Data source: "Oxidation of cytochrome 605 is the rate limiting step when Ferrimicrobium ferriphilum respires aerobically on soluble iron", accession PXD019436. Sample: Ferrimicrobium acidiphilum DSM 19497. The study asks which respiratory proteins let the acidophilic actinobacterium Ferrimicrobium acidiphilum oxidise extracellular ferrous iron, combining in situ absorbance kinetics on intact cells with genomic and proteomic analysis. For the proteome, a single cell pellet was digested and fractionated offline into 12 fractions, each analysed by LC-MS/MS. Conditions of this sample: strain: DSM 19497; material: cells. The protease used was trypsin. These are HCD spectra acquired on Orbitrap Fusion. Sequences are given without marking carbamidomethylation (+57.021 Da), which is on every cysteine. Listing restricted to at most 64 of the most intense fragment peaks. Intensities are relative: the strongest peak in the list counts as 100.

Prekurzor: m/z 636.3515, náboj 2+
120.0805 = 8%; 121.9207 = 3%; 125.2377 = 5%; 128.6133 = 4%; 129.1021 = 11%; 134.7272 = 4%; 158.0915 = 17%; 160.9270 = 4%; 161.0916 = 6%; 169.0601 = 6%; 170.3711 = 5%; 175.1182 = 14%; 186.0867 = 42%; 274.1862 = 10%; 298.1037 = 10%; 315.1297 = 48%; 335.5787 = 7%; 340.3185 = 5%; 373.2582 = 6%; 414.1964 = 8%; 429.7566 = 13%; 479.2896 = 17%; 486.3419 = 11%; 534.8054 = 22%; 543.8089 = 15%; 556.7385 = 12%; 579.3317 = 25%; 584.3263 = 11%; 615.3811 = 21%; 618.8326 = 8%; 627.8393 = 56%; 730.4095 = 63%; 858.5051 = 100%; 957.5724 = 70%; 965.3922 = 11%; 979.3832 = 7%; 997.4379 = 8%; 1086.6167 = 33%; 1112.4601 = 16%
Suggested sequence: NAEVKDELVVR
Probability: 99%
Modified residues: none; Elemental formula: C54H94N16O19; Backbone bonds with an ion: 10 of 10; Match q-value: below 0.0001; Protein match: Chromosome partition protein Smc (smc1, A0A0D8FW87); Organism: Ferrimicrobium acidiphilum
Explained peaks: 858.5051 y7; 957.5724 y8; 730.4095 y6; 627.8393 parent-17^2; 315.1297 b3; 186.0867 b2; 1086.6167 y9; 579.3317 y10^2; 534.8054 y9-18^2; 615.3811 y5; 479.2896 y8^2; 158.0915 a2; 543.8089 y9^2; 175.1182 y1; 429.7566 y7^2; 486.3419 y4; 298.1037 b3-17; 274.1862 y2; 414.1964 b4; 169.0601 b2-17; 373.2582 y3